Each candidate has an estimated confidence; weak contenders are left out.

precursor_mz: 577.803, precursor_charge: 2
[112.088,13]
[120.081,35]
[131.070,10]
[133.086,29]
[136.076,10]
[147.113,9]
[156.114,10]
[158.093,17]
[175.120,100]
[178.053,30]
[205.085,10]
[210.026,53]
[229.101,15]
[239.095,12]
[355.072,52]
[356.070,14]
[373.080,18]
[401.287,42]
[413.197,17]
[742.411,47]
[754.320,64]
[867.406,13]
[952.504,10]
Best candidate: C[Pyro-carbamidomethyl]LRPEDILR (confidence 0.70); alternatively something else (confidence 0.30)
Ions assigned:
[112.088,13] <immonium R-NH3>
[120.081,35] <?>
[131.070,10] <?>
[133.086,29] <?>
[136.076,10] <?>
[147.113,9] <?>
[156.114,10] <?>
[158.093,17] <y1-NH3>
[175.120,100] <y1>
[178.053,30] <?>
[205.085,10] <?>
[210.026,53] <?>
[229.101,15] <a2>
[239.095,12] <?>
[355.072,52] <?>
[356.070,14] <?>
[373.080,18] <?>
[401.287,42] <y3>
[413.197,17] <b3>
[742.411,47] <y6>
[754.320,64] <b6>
[867.406,13] <b7>
[952.504,10] <?>

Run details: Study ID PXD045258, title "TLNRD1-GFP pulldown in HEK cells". Biological source: Homo sapiens. Conditions of this sample: strain: HEK293T; material: cell lysate; genotype: transient expression of GFP; treatment: GFP bait (control); medium: DMEM with 10% fetal bovine serum; extract: GFP-Trap pulldown. The peptides result from digestion with trypsin. Run on Orbitrap Fusion Lumos, fragmented with HCD.